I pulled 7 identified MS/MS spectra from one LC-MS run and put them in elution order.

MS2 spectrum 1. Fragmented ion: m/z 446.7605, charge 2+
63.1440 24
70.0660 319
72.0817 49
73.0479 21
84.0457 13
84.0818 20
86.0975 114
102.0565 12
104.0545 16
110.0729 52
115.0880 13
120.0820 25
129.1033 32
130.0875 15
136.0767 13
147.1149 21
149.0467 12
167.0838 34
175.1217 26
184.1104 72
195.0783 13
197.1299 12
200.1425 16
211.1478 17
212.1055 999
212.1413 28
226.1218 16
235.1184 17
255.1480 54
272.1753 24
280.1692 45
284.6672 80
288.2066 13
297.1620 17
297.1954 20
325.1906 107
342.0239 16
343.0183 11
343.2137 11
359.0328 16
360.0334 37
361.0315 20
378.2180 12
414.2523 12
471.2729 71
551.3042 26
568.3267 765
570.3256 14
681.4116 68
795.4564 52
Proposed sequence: SLGRGAFGK
Assignment confidence: 0.90
Mods: none
Molecular formula: C39H65N13O11
Bonds covered: 3 of 8
Protein: Vascular endothelial growth factor receptor 1 (FLT1, P17948)
Marked peaks: 84.0818 Imm-K-NH3; 86.0975 Imm-L/I; 120.0820 Imm-F; 129.1033 y1-H2O; 130.0875 y1-NH3; 147.1149 y1; 414.2523 b4; 471.2729 b5

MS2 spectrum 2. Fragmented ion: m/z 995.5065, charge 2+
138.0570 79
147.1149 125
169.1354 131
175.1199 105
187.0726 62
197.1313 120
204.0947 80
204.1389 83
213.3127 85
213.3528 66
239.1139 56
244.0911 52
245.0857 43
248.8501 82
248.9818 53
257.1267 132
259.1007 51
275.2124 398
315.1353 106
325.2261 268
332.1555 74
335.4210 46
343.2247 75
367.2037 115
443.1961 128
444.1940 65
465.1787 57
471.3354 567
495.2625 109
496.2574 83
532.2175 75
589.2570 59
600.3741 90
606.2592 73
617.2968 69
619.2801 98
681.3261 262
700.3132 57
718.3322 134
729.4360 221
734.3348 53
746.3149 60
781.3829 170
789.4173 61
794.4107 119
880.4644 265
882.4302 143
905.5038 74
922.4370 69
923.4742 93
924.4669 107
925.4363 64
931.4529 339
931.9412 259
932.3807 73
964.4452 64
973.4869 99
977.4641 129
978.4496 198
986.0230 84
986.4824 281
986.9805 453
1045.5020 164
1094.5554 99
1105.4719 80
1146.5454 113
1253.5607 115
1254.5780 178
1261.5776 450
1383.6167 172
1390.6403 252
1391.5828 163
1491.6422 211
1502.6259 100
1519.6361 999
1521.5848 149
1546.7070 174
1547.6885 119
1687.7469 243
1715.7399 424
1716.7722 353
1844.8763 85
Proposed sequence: RGFC(cam)FITYTDEEPVKK
Assignment confidence: 0.99
Mods: carbamidomethylation on C4
Molecular formula: C90H136N22O27S
Bonds covered: 9 of 15
Protein: Heterogeneous nuclear ribonucleoprotein D-like (HNRNPDL, O14979)
Marked peaks: 147.1149 y1; 275.2124 y2; 325.2261 int(PVK); 471.3354 y4; 600.3741 y5; 781.3829 b6; 882.4302 b7; 922.4370 b15++; 986.4824 parent-H2O++; 986.9805 parent-NH3++; 1045.5020 b8; 1146.5454 b9; 1261.5776 b10; 1502.6259 b12-NH3; 1519.6361 b12; 1715.7399 b14

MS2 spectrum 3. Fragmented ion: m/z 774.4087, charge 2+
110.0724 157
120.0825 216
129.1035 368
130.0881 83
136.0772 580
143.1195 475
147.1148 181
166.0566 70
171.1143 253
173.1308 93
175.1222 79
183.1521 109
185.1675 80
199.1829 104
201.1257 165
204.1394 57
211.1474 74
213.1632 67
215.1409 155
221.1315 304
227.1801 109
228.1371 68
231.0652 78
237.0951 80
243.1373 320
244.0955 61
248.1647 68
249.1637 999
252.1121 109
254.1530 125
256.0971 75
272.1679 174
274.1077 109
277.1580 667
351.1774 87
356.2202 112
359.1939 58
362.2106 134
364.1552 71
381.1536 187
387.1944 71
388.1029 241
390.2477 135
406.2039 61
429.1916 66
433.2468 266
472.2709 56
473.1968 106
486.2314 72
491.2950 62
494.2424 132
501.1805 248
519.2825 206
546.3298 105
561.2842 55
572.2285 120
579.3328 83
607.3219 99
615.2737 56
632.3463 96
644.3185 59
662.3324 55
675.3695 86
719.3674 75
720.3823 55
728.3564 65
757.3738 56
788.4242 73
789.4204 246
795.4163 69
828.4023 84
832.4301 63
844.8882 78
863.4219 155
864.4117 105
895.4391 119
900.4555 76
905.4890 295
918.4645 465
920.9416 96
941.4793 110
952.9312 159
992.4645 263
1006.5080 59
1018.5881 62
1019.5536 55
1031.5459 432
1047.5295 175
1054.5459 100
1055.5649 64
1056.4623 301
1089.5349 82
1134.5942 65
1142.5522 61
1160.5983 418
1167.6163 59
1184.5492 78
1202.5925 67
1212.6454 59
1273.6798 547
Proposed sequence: GGHEIILSAFDNFK
Assignment confidence: 0.90
Mods: none
Molecular formula: C71H106N18O21
Bonds covered: 6 of 13
Protein: Formin-like protein 2 (FMNL2, Q96PY5)
Marked peaks: 110.0724 Imm-H; 120.0825 Imm-F; 129.1035 y1-H2O; 130.0881 y1-NH3; 147.1148 y1; 252.1121 b3; 277.1580 y2-NH3; 381.1536 b4; 494.2424 b5; 519.2825 y9-NH3++; 579.3328 a6; 607.3219 b6; 789.4204 b8-H2O; 828.4023 y7; 941.4793 y8; 1054.5459 y9

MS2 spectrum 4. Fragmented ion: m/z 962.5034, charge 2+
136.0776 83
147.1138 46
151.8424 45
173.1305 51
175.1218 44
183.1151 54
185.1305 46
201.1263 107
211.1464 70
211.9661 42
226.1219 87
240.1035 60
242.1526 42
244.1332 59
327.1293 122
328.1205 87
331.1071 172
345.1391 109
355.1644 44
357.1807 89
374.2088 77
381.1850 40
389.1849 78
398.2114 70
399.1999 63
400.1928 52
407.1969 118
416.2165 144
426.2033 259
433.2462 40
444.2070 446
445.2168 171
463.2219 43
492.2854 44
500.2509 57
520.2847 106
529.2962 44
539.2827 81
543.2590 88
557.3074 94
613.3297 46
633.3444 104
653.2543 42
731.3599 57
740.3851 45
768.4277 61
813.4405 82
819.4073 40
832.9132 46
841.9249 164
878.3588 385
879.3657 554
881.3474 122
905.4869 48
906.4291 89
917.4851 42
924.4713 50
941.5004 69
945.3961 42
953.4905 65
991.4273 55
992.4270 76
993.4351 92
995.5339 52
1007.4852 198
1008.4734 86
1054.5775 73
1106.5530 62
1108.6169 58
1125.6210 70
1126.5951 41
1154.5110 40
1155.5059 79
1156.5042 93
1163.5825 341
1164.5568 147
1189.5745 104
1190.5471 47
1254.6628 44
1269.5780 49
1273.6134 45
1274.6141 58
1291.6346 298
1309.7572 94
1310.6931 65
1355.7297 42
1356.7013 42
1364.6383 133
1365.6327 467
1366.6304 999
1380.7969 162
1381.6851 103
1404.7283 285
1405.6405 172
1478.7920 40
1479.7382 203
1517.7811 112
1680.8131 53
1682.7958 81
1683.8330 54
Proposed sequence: GALPDDTEALQSLIDTHK
Assignment confidence: 0.90
Mods: none
Molecular formula: C82H134N22O31
Bonds covered: 10 of 17
Protein: Microtubule-actin cross-linking factor 1, isoforms 6/7 (MACF1, O94854)
Marked peaks: 147.1138 y1; 242.1526 b3; 500.2509 y4; 613.3297 y5; 813.4405 y7; 832.9132 y15-H2O++; 841.9249 y15++; 924.4713 y8-NH3; 941.5004 y8; 953.4905 parent-H2O++; 1054.5775 y9; 1108.6169 y10-NH3; 1125.6210 y10; 1254.6628 y11; 1355.7297 y12; 1682.7958 y15
Likely interfering peptide: AGDTVIPLYIPQC(cam)GEC(cam)K (2+), giving 345.1391 b4; 444.2070 b5; 991.4273 y8; 1364.6383 y11

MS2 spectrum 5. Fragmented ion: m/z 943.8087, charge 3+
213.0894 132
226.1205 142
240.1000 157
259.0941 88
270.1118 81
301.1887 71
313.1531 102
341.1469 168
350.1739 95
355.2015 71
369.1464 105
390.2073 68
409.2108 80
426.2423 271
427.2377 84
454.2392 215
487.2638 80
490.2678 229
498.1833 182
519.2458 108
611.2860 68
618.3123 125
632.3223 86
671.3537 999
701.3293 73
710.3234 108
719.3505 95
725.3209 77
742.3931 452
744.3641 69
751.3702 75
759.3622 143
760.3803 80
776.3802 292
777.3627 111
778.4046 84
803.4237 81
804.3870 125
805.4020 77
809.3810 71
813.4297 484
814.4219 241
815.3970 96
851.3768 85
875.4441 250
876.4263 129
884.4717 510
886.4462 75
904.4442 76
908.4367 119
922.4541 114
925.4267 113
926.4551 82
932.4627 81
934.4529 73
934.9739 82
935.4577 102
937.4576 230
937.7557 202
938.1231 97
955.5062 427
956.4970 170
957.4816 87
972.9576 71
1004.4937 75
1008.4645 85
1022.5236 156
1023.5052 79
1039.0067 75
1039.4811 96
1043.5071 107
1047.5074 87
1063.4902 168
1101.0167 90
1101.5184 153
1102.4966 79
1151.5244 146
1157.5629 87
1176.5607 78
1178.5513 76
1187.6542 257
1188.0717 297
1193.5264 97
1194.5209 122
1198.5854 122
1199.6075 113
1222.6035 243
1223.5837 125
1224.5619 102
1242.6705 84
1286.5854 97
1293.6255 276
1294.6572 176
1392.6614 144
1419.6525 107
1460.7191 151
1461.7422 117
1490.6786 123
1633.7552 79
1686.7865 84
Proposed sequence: TERFGQGGAGPVGGQGPRGMGPGTPAGYGR
Assignment confidence: 0.90
Mods: none
Molecular formula: C119H185N41O38S
Bonds covered: 11 of 29
Protein: Splicing factor, proline- and glutamine-rich (SFPQ, P23246)
Marked peaks: 213.0894 b2-H2O; 701.3293 b6-H2O; 719.3505 b6; 760.3803 y8-H2O; 776.3802 b7; 777.3627 b17++; 778.4046 y8; 815.3970 b8-H2O; 875.4441 y9; 886.4462 y19++; 904.4442 b9; 926.4551 y20-NH3++; 932.4627 y10; 934.9739 y20++; 938.1231 parent-NH3+++; 1047.5074 y24-NH3++; 1063.4902 y11; 1102.4966 y12-H2O; 1157.5629 b12

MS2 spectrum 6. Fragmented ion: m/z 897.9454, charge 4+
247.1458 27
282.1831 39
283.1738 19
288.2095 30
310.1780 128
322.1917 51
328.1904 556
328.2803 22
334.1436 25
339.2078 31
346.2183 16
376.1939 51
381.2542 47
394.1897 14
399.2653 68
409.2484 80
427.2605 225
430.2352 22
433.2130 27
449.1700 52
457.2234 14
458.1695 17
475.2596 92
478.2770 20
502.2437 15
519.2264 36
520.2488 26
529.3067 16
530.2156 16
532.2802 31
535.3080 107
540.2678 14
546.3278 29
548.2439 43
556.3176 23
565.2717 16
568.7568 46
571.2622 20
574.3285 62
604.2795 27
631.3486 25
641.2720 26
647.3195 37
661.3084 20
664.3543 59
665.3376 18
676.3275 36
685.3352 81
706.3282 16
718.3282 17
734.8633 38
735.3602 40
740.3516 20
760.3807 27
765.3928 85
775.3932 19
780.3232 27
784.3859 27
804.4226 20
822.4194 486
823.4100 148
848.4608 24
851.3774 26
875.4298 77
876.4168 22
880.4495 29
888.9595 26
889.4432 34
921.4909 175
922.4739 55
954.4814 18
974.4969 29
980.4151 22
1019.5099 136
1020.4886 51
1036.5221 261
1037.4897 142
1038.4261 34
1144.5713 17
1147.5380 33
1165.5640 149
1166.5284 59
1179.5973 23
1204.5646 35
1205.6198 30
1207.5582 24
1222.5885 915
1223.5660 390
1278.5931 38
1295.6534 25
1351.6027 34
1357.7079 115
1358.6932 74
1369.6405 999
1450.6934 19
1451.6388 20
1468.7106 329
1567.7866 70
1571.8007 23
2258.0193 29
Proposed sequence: HQQEQEAEGVAAPADPEMVTLPLQPSSTMGQVGR
Assignment confidence: 0.90
Mods: none
Molecular formula: C150H242N44O54S2
Bonds covered: 10 of 33
Protein: Bcl-2 homologous antagonist/killer (BAK1, Q16611)
Marked peaks: 394.1897 b3; 519.2264 b9++; 565.2717 y11-H2O++; 568.7568 b10++; 604.2795 b11++; 780.3232 b6; 851.3774 b7; 980.4151 b8; 1019.5099 y10; 1207.5582 b11; 1278.5931 b12; 1357.7079 y13

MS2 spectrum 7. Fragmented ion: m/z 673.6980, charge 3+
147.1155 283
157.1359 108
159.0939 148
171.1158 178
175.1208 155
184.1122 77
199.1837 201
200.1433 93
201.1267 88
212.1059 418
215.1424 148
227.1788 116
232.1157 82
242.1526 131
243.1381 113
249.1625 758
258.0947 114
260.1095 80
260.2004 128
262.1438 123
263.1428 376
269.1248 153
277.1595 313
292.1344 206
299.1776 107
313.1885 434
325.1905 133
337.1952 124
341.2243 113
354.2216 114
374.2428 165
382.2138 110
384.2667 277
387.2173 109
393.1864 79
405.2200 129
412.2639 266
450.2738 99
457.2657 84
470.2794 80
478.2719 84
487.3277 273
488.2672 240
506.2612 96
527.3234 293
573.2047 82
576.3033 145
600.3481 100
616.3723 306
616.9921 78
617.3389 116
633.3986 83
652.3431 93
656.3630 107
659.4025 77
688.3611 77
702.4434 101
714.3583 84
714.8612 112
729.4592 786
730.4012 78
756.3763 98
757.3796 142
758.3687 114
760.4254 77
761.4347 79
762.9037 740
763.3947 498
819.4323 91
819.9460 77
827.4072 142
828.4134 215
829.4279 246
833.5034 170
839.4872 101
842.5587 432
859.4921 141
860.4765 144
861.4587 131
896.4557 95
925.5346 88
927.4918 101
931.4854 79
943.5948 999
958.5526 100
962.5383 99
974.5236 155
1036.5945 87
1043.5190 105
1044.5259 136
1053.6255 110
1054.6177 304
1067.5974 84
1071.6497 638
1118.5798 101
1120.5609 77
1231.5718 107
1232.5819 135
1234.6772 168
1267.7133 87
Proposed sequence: LGPNLPC(cam)EADIHTLILDK
Assignment confidence: 0.90
Mods: carbamidomethylation on C7
Molecular formula: C89H147N23O28S
Bonds covered: 10 of 17
Protein: Centrosomal protein of 97 kDa (CEP97, Q8IW35)
Marked peaks: 147.1155 y1; 171.1158 b2; 262.1438 y2; 382.2138 b4; 478.2719 b5-NH3; 702.4434 y6; 714.3583 y12++; 714.8612 y12++ isotope; 757.3796 b14-H2O++; 762.9037 y13++; 819.4323 y14++; 839.4872 y7; 1067.5974 y9; 1267.7133 y11

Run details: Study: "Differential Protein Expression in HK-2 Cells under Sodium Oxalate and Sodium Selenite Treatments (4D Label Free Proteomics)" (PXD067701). The sample was taken from Homo sapiens. Recorded for this sample: strain: HK-2; material: cells; treatment: sodium oxalate. Digestion protease: trypsin. Instrument and fragmentation method: Q Exactive, HCD.